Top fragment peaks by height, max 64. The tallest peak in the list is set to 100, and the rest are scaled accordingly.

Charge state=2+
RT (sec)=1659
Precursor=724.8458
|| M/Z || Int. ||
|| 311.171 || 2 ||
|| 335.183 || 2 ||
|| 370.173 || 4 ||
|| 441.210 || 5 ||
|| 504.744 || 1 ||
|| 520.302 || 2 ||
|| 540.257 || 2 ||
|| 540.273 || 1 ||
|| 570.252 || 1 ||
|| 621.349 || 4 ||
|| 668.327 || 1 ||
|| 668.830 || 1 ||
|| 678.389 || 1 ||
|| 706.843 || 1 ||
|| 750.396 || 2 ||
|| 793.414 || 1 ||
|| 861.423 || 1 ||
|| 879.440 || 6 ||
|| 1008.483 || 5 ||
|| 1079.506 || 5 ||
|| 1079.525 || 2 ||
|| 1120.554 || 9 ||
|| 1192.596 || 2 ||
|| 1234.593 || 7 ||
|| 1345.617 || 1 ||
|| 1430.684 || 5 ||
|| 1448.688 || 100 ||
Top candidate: C[+39.9949]IIAEEETGKTSK [75%]
Precursor neutral mass: 1447.677 Da
Marked peaks:
335.183 y3
520.302 y5
621.349 y6
750.396 y7
879.440 y8
1008.483 y9
504.744 y9 2+
1079.525 y10
540.257 y10 2+
1192.596 y11
370.173 b3
441.210 b4
570.252 b5
861.423 y8-H2O
1448.688 p

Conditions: The digestion used trypsin.